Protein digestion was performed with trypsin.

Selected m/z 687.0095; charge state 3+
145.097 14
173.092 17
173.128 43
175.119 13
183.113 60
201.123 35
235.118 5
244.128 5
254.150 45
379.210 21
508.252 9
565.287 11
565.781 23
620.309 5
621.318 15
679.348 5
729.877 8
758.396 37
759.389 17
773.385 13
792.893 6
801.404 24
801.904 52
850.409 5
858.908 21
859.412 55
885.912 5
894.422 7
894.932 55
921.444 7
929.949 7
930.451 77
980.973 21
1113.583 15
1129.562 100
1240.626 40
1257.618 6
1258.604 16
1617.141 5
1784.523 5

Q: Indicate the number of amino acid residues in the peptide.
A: 19 residues in total.

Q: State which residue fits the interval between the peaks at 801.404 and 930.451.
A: Gap: 129.047 | Match: glutamine (Q) with deamidation | Residue mass: 129.043

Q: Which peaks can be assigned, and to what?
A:
175.119,y1 +R
379.210,y3 +GF
508.252,y4 +E
758.396,y6 +HL
1129.562,y9 +PHH
565.287,y9^2
1258.604,y10 +Q[+0.9840]
679.348,y11^2 +V
729.877,y12^2 +T
773.385,y13^2 +S
801.904,y14^2 +G
858.908,y15^2 +N
894.422,y16^2 +A
929.949,y17^2 +A
201.123,b2 +VT
801.404,b9
930.451,b10 +Q[+0.9840]
792.893,y14-H2O^2
850.409,y15-NH3^2
885.912,y16-NH3^2
921.444,y17-NH3^2
183.113,b2-H2O
254.150,b3-H2O
173.128,a2
145.097,internal TA-CO
173.092,internal TA
235.118,internal PH
244.128,internal TAA

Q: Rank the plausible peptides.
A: VTAANGSTVQ[+0.9840]PHHHLEGFR
How sure: probable, 95%
Alternative assignments: none

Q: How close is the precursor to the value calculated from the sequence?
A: Expected m/z 687.0083; deviation +1.7 ppm.

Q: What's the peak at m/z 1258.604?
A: At m/z 1258.604 the ion is y10, which denotes the last 10 residues (QPHHHLEGFR), charge 1+.

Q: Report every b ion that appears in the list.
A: b2, b9 and b10.